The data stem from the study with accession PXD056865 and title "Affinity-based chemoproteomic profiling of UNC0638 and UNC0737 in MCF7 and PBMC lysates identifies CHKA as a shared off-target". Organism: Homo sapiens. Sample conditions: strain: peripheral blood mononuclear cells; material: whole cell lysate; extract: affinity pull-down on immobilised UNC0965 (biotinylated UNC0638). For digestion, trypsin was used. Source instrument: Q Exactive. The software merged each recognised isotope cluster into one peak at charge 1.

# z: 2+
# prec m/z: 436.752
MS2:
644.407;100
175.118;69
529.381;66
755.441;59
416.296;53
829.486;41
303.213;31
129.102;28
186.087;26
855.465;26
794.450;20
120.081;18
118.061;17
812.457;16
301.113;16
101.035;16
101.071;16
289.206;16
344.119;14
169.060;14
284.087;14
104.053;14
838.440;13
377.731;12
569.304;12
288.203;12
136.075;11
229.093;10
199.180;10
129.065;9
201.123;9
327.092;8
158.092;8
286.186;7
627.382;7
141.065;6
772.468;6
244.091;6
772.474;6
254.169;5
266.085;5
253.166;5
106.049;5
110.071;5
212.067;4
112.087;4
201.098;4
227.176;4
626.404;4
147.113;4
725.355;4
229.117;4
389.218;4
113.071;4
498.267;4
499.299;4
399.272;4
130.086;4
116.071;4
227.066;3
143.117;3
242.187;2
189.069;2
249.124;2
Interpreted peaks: 175.118 y1 +R, 303.213 y2 +K, 416.296 y3 +L, 529.381 y4 +L, 644.407 y5 +D, 772.468 y6 +Q, 101.035 b1 +(+43.01)-G, 229.093 b2 +Q, 344.119 b3 +D, 158.092 y1-NH3, 286.186 y2-NH3, 399.272 y3-NH3, 627.382 y5-NH3, 755.441 y6-NH3, 377.731 y6-H2O++, 212.067 b2-NH3, 327.092 b3-NH3, 201.098 a2, 199.180 LL-CO internal, 201.123 DL-CO internal, 227.176 LL internal, 229.117 DL internal, 242.187 LK internal, 244.091 QD internal, 101.071 imm(Q), 112.087 imm(R-NH3)
Rank 1: (+43.01)-GQDLLKR [0.85]
Modified residues: carbamylation on the N-terminus; Calculated mass: 871.4876 Da; Explained intensity: 57%; Bond coverage: 6 of 6; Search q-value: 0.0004; Protein match: Protein 4.1 (EPB41, P11171); Location: 232-238; Precursor neutral mass: 871.489 Da